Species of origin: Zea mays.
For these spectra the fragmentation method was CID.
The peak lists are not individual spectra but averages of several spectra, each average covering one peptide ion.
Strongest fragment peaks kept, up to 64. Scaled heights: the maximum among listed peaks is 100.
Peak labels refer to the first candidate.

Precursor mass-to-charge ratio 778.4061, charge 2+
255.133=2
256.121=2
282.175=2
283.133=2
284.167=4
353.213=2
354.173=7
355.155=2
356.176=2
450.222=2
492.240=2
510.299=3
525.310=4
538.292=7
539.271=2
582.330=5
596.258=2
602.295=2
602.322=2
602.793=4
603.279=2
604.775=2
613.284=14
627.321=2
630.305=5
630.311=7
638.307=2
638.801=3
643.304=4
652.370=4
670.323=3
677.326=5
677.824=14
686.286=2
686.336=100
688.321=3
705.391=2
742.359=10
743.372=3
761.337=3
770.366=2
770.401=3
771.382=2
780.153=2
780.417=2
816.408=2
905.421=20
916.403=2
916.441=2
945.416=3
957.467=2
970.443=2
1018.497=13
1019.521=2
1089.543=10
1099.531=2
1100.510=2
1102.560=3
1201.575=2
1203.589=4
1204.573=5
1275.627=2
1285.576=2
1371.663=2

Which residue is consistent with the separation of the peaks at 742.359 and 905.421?
The observed gap, 163.062, agrees with the residue mass of tyrosine (Y), 163.063.

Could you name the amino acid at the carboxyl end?
K, lysine.

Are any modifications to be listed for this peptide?
Yes. What should be reported: carbamidomethylation on C9.

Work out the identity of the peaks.
282.175  b3+
283.133  internal PAN
284.167  y2+
353.213  b4+
354.173  internal PANA
450.222  b5-NH3+
510.299  a6+
525.310  y4+
538.292  b6+
582.330  y5+
602.295  y10++
630.311  internal PANALY
677.824  y12-NH3++
686.336  y12++
742.359  y6+
743.372  y6+ iso1
905.421  y7+
1018.497  y8+
1089.543  y9+
1203.589  y10+
1204.573  y10+ iso1
1371.663  y12+

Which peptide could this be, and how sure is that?
  AIPANALYC(+57.02)GQLHK (confidence 99%)

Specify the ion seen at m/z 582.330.
The annotation at m/z 582.330 is y5+, which stands for the last 5 residues (GQLHK), charge 1+.